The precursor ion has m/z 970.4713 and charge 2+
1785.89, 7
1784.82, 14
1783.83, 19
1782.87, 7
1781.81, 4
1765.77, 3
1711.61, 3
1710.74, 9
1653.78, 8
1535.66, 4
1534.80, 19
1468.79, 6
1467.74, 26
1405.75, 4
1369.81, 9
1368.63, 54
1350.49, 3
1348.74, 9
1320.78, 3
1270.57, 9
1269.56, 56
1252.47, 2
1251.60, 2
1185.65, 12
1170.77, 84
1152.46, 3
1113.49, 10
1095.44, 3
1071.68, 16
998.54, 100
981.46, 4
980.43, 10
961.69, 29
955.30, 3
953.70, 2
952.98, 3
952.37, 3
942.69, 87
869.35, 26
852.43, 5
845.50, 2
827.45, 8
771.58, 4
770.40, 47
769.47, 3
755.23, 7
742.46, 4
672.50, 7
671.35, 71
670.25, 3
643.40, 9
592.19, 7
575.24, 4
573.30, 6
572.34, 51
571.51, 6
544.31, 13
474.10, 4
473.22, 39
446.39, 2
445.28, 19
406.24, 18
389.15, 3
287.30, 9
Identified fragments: y4 (406.24); y6 (592.19); y7 (755.23); y8 (869.35); y9 (998.54); y10 (1113.49); y12 (1269.56); y13 (1368.63); y14 (1467.74); y15 (1653.78); b1 (287.30); b2 (473.22); b3 (572.34); b4 (671.35); b5 (770.40); b7 (942.69); b8 (1071.68); b9 (1185.65); b10 (1348.74); b11 (1405.75); b12 (1534.80); b15 (1765.77); y4-NH3 (389.15); y6-NH3 (575.24); y8-NH3 (852.43); y9-H2O (980.43); y10-H2O (1095.44); y11-H2O (1152.46); y12-H2O (1251.60); a2 (445.28); a3 (544.31); a4 (643.40); a5 (742.46); a10 (1320.78); b6 or y15 2+ (827.45); p-H2O 2+ (961.69); b2 13C (474.10); b3 13C (573.30); b4 13C (672.50); b5 13C (771.58); y12 13C (1270.57); y13 13C (1369.81); y14 13C (1468.79); b12 13C (1535.66)
Top candidate: [+229.1629]-GWVVVGDENYGEGSSR (99%)
Mods: a TMT 6/10/11-plex tag on the N-terminus | Calculated mass: 1938.9275 Da | Precursor error: +0.3 ppm | Bonds covered: 13 of 15 | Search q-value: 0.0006

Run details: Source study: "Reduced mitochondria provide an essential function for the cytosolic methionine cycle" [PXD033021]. Biological source: Paratrimastix pyriformis. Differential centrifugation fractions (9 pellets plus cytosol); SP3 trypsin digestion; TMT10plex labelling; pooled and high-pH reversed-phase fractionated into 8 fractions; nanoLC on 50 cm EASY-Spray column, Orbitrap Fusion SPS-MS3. Sample conditions: material: cells; tmt channels: differential centrifugation subcellular fractions (LOPIT). Protease used: trypsin. Setup: Orbitrap Fusion, CID. Low-resolution MS/MS; allow 0.5 m/z on fragment masses.